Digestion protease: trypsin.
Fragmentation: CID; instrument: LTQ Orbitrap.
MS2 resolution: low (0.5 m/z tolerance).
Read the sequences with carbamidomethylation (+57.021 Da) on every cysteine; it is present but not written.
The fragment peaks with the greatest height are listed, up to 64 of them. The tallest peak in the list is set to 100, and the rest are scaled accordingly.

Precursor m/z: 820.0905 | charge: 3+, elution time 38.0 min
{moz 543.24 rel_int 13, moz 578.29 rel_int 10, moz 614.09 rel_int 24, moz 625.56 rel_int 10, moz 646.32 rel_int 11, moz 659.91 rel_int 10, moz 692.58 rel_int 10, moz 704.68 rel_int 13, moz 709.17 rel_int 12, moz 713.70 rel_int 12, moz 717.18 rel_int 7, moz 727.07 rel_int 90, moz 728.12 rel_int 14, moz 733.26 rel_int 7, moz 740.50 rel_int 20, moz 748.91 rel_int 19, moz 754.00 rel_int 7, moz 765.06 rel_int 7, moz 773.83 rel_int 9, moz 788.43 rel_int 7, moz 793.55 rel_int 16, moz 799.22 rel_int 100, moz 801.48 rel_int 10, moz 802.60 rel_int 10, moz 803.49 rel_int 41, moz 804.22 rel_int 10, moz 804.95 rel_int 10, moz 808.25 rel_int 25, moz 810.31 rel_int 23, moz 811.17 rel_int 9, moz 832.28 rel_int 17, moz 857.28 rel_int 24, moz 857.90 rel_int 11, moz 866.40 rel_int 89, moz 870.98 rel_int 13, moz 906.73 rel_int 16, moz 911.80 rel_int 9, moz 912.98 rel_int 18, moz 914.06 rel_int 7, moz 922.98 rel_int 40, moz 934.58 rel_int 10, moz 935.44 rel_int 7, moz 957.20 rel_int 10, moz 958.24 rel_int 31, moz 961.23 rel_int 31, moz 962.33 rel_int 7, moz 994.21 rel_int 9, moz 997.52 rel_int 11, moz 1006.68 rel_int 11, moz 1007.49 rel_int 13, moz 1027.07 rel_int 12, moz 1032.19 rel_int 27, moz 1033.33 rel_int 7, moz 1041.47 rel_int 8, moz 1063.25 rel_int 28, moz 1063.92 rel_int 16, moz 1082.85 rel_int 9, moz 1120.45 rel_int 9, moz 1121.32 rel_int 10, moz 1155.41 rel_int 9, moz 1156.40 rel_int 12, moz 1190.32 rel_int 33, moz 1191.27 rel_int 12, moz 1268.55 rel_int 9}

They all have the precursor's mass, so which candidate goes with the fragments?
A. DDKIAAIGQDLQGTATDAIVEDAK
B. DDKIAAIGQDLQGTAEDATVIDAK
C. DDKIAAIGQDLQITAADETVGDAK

Candidate B, DDKIAAIGQDLQGTAEDATVIDAK. Matched ions (b and y): 20 for A, 26 for B and 16 for C.

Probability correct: 0.99
Peak annotations:
- 543.24: b5
- 614.09: b6
- 646.32: y6
- 659.91: y13^2+
- 709.17: b7-H2O
- 713.70: b14^2+
- 717.18: y7
- 727.07: b7
- 728.12: b7 13C
- 773.83: y15^2+
- 832.28: y8
- 866.40: y17^2+
- 906.73: b18^2+
- 922.98: y18^2+
- 957.20: b19^2+
- 958.24: y19^2+
- 961.23: y9
- 962.33: y9 13C
- 1006.68: b20^2+
- 1032.19: y10
- 1033.33: y10 13C
- 1063.25: b21^2+
- 1156.40: b23^2+
- 1190.32: y12
- 1191.27: y12 13C
- 1268.55: b12